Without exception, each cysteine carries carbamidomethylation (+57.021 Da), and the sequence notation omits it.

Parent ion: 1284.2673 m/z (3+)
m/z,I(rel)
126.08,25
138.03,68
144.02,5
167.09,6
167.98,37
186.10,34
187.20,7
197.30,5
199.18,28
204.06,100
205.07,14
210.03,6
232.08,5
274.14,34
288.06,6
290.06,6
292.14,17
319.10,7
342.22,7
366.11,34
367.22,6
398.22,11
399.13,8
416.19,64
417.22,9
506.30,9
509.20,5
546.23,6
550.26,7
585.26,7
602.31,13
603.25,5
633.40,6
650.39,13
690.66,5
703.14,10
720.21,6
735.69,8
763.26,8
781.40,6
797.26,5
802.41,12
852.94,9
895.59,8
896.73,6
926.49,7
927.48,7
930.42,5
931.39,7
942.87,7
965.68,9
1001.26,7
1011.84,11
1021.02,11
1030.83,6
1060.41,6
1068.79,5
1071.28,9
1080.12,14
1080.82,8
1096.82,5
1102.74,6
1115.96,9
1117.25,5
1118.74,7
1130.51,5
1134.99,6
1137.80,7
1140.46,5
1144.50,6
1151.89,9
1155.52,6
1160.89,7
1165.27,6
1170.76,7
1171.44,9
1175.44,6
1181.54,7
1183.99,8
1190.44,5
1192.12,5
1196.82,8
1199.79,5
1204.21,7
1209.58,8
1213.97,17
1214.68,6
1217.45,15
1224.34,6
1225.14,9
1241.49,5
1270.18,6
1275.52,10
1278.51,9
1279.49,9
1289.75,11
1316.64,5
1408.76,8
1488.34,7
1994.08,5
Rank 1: IIDGGSGYLCEMEPVAHFGLGKDEASSVEVTWPDGK, 0.99
Modified residues: only the fixed ones | Mass error: -1.7 ppm | Matched intensity: 37% | Bonds covered: 17 of 35 | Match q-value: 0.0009 | Observed mass: 3849.780 Da
Ions assigned: 204.06 -> y2+; 319.10 -> y3+; 416.19 -> y4+; 602.31 -> y5+; 802.41 -> y7+; 931.39 -> y8+; 1275.52 -> y12+; 852.94 -> y16++; 1011.84 -> y19++; 1080.12 -> y20++; 1115.96 -> y21++; 1165.27 -> y22++; 1213.97 -> y23++; 1488.34 -> y27++; 1151.89 -> y32+++; 342.22 -> b3+; 763.26 -> b8+; 186.10 -> y2-H2O+; 398.22 -> y4-H2O+; 585.26 -> y5-NH3+; 199.18 -> a2+; 703.14 -> y13++ or y6+; 417.22 -> y4+ M+1; 603.25 -> y5+ M+1

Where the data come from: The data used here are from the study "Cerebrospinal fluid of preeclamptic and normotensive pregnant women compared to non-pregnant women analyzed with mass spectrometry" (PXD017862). Species: Homo sapiens. Experimental condition: material: cerebrospinal fluid; clinical group: non-pregnant. The sample was digested using trypsin. MS2 spectra: HCD, acquired on Orbitrap Fusion Lumos. MS2 resolution: low (0.5 m/z tolerance).